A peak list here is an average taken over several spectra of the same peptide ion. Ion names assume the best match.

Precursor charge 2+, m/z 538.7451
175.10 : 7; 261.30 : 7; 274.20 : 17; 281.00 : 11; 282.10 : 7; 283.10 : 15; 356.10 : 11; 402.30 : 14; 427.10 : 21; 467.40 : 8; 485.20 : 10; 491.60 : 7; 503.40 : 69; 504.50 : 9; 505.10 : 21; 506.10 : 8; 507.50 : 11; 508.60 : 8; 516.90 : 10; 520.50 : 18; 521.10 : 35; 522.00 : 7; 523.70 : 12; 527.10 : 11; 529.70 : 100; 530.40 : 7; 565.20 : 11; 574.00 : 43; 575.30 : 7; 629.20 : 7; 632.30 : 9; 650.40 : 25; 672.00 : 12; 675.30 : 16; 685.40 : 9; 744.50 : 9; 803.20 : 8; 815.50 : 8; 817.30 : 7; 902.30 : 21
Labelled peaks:
| m/z | ion |
|---|---|
| 175.10 | y1 +R |
| 274.20 | y2 +V |
| 402.30 | y3 +Q |
| 503.40 | y4 +T |
| 650.40 | y5 +F |
| 467.40 | y8^2 +PDA |
| 356.10 | b3 +C[Pyro-carbamidomethyl]PD |
| 427.10 | b4 +A |
| 675.30 | b6 +FT |
| 803.20 | b7 +Q |
| 902.30 | b8 +V |
| 529.70 | prec-H2O^2 |
| 504.50 | y4+i |
Candidates, best first: {"C[Pyro-carbamidomethyl]PDAFTQVR": "99%"}
Explained intensity: 50% | Protein's organism: Schizosaccharomyces pombe

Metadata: The sample material stems from Schizosaccharomyces pombe. How were the ions fragmented? By CID. Fragment masses are of low resolution, good to about 0.5 m/z.